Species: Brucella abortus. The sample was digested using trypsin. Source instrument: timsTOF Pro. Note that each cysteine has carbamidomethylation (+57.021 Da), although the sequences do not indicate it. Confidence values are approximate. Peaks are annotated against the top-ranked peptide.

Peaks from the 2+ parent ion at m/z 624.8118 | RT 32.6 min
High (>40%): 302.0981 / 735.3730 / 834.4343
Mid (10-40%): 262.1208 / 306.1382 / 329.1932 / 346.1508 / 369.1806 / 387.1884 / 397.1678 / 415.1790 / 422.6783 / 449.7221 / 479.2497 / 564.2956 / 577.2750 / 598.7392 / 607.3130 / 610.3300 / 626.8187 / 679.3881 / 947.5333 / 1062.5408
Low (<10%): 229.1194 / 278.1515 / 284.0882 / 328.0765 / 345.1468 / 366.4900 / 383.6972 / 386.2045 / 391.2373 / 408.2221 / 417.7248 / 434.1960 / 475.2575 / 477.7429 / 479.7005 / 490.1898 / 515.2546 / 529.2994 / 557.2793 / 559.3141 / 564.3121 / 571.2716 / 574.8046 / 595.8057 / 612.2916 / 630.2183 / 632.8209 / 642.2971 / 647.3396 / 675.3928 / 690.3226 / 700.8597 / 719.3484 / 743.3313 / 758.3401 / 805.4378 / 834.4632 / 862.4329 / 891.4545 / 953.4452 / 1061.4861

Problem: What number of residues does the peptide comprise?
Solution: It has 11 residues.

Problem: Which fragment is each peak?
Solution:
- 229.1194: DL internal
- 278.1515: y2
- 284.0882: b3-H2O
- 302.0981: b3
- 387.1884: a4
- 391.2373: y3
- 397.1678: b4-H2O
- 415.1790: b4
- 417.7248: y7++
- 475.2575: y4-NH3
- 607.3130: y5
- 642.2971: b6
- 735.3730: y6
- 834.4343: y7
- 947.5333: y8
- 953.4452: b9-H2O
- 1062.5408: y9

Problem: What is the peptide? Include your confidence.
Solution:
  ADDLVQDTIMK (prob. 0.99)

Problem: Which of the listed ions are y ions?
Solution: y2, y3, y5, y6, y7, y8 and y9.

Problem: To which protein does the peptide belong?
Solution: RNA polymerase sigma factor (BruAb1_1645, Q57BL9), residues 40 to 50.

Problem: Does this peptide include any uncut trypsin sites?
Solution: No missed sites.